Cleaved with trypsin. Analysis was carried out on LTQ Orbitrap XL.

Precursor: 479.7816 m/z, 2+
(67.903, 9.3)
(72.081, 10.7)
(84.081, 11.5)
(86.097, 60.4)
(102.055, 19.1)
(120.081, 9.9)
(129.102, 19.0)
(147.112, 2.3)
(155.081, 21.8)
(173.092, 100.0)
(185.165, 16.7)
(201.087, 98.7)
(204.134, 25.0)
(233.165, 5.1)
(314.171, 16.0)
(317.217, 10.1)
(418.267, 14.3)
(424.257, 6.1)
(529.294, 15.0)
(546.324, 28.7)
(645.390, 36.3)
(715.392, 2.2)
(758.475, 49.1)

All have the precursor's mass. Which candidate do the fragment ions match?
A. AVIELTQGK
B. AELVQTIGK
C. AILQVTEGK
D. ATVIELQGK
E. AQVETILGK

B, i.e. AELVQTIGK.

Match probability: 99%
Ions assigned:
mz,ion
72.081,immonium V
84.081,immonium K-NH3
86.097,immonium L/I
102.055,immonium E
129.102,y1-H2O
147.112,y1
173.092,a2
201.087,b2
204.134,y2
314.171,b3
317.217,y3
418.267,y4
529.294,y5-NH3
546.324,y5
645.390,y6
758.475,y7